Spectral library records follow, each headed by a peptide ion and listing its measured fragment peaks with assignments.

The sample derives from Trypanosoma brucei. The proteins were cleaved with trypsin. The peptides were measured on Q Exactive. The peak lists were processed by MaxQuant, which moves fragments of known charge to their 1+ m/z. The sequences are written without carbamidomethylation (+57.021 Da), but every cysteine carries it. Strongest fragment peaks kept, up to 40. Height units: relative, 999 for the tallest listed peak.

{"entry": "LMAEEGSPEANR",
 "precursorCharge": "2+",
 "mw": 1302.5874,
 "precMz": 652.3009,
 "mz": [101.0715,102.0556,104.0535,129.1026,130.0871,145.0975,147.1130,155.0815,169.1339,173.0925,175.0899,175.1192,201.0872,203.0855,217.1373,240.0978,245.1322,259.0937,316.1693,330.1307,332.1279,360.1996,445.2138,512.3605,569.2675,573.2840,581.6024,586.2953,673.3297,730.3486,795.3866,841.3784,844.4570,859.3917,958.4451,970.4265,988.4339,1041.4674,1059.4714,1190.5144],
 "intensity": [36,54,58,94,31,38,44,31,606,105,38,104,208,65,615,30,406,32,141,80,57,113,42,33,54,34,32,597,156,781,53,93,37,591,51,93,412,34,999,44],
 "assignment": ["","imm E","imm M","","","","","","","int(AE-CO)","int(MA-CO)","y1","int(AE)","int(MA)","a2","","b2","int(EE)","b3","int(AEE)","int(MAE)","y3","b4","","y5-NH3","","","y5","y6","y7","","y8-H2O","","y8","","y9-H2O","y9","y10-H2O","y10","y11"]}
Estimated confidence: 99%

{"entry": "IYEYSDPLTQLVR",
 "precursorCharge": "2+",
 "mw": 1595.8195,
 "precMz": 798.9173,
 "mz": [101.0713,120.0813,129.1025,130.0861,136.0759,147.1130,159.0916,171.1127,173.1289,175.1193,183.1498,185.1649,210.0256,230.1128,235.1437,248.0165,249.1598,251.1026,265.1181,277.1547,279.0965,289.1604,293.1133,343.2081,348.1196,377.1814,387.2704,406.1955,410.0191,412.0128,457.2818,616.3740,826.5144,941.5403,942.5241,1028.5746,1029.5623,1191.6471,1192.6282,1320.6884],
 "intensity": [55,64,66,27,535,36,67,30,22,104,35,53,324,33,86,77,500,31,92,311,23,22,129,28,47,22,24,125,266,84,34,58,999,111,23,222,73,151,70,260],
 "assignment": ["imm Q","","","","imm Y","","","","","y1","","","","int(TQ)","","","a2","int(YS)","int(YE-CO)","b2","","","int(YE)","","","","y3","b3","","","","y5","y7","y8","","y9","","y10","","y11"]}
Estimated confidence: 99%

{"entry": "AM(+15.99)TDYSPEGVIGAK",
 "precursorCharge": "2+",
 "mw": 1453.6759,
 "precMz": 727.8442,
 "mz": [101.0714,102.0555,110.0715,120.0812,129.1026,130.0864,136.0759,138.0552,147.1130,155.0815,171.0773,175.1187,184.1336,188.1032,199.1804,201.1234,201.1598,202.0535,216.0988,218.1503,219.0793,227.1759,275.1724,345.1443,351.1694,388.2557,466.1969,544.3439,560.2806,619.6749,770.4402,782.4429,783.4312,857.4715,863.4302,900.4798,964.4717,1020.5293,1236.6187,1237.5978],
 "intensity": [221,125,376,591,999,179,419,939,395,193,126,197,142,190,394,263,118,294,246,150,478,148,165,137,141,249,119,129,434,615,799,612,232,499,125,198,159,317,301,216],
 "assignment": ["","imm E","","","y1-H2O","y1-NH3","imm Y","","y1","b2-CH4SO","","","","","","y2-NH3","","","","y2","b2","","y3","","","y4","","y6","","","y8","","","y9","","","","y10","y12",""]}
Estimated confidence: 99%

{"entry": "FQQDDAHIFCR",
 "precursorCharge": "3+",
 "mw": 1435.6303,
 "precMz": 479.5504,
 "mz": [101.0716,102.0556,110.0717,120.0811,129.1024,130.0864,136.0758,147.1128,165.1023,173.1283,175.1193,176.0202,178.0533,185.1651,187.1440,194.0304,197.1290,199.1811,201.1239,210.0255,212.1033,244.1656,259.1075,279.1336,288.2033,482.2179,595.3035,603.8412,714.4239,732.3632,744.3553,803.3958,827.5115,918.4229,964.5688,1033.4513,1144.4883,1272.5496,1317.6980,1335.7087],
 "intensity": [80,76,319,999,198,82,167,98,202,62,294,65,80,91,100,104,57,91,161,330,55,77,59,143,85,272,314,96,189,222,70,78,166,70,202,99,262,176,63,58],
 "assignment": ["imm Q","","imm H","imm F","","","","","","","y1","","","","","","","","","","","","b2-NH3","","","y3","y4","","","y5","","y6","","y7","","y8","y9-NH3","y10-NH3","",""]}
Estimated confidence: 99%

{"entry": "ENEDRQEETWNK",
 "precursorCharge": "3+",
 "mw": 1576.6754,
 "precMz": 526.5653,
 "mz": [101.0714,102.0555,110.0716,129.0660,129.1026,130.0652,130.0868,136.0761,147.1130,159.0917,173.1289,175.1189,181.0608,187.1444,201.1234,209.0557,226.0830,226.1183,227.0658,229.1182,244.1297,258.1451,261.1556,272.1717,447.2368,499.3001,548.2830,565.2394,578.2885,626.2526,650.2876,672.3147,672.8079,677.3207,754.3094,789.3692,1090.5240,1205.5524,1316.5854,1334.5945],
 "intensity": [203,605,148,52,999,112,193,232,310,331,53,234,243,263,176,95,202,210,71,104,118,99,407,692,176,308,344,54,135,111,66,133,105,94,123,68,119,221,156,211],
 "assignment": ["imm Q","a1","","","y1-H2O","","y1-NH3","","y1","imm W","","","","","","","b2-H2O","","b2-NH3","","y2-NH3","","y2","","y3","","y4","","","b5-H2O","","","","y5","b6-H2O","","y8","y9","y10-H2O","y10"]}
Estimated confidence: 99%